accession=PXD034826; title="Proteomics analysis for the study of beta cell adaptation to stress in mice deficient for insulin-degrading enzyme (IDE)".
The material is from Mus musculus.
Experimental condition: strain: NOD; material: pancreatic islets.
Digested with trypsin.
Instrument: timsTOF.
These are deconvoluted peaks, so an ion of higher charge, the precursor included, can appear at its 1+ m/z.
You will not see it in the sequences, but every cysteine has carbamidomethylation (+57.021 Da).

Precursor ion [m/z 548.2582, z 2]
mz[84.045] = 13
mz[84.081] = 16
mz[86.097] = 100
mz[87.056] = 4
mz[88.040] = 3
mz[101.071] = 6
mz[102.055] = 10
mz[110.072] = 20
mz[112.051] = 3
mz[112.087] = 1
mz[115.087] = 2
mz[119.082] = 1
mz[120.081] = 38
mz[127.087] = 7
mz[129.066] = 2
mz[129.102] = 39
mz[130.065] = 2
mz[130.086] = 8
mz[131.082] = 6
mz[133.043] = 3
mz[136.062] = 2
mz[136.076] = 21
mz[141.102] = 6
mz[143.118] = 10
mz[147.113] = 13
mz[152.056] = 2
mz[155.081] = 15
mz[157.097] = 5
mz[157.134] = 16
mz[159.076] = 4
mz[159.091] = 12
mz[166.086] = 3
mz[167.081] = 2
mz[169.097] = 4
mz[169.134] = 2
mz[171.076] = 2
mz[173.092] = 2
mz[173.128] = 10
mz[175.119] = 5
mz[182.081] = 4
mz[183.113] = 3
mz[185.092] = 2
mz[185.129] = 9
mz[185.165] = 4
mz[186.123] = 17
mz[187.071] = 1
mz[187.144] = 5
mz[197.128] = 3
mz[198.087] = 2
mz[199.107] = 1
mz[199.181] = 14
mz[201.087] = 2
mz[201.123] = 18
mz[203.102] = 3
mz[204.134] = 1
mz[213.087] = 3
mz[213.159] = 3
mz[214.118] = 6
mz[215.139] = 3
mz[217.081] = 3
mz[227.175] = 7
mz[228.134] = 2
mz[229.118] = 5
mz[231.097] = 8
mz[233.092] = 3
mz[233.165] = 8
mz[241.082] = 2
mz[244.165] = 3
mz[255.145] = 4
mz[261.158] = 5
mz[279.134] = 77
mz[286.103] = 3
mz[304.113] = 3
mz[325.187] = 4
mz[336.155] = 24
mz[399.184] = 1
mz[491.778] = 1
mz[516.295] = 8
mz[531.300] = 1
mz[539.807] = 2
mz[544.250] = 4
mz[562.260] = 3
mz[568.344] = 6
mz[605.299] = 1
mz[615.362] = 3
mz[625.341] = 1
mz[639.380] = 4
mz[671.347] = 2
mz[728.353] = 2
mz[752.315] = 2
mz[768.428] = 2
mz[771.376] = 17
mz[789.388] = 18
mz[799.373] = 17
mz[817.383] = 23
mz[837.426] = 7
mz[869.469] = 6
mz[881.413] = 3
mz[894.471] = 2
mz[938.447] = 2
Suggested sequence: EEFRPSAPY
Posterior probability: 95%
Elemental formula: C50H70N12O16; Calculated mass: 1094.5033 Da; Taxon: Mus musculus; Termini: one end was not made by the enzyme; Stretches of unproven order: F3-R4, P5-A7
Annotated peaks: 84.045 immonium E-H2O, 102.055 a_1, 112.087 immonium R-NH3, 120.081 immonium F, 136.076 immonium Y, 182.081 y_1, 231.097 a_2, 241.082 b_2-H2O, 279.134 y_2, 544.250 b_4-H2O, 562.260 b_4, 789.388 a_7, 799.373 b_7-H2O, 817.383 b_7, 837.426 y_7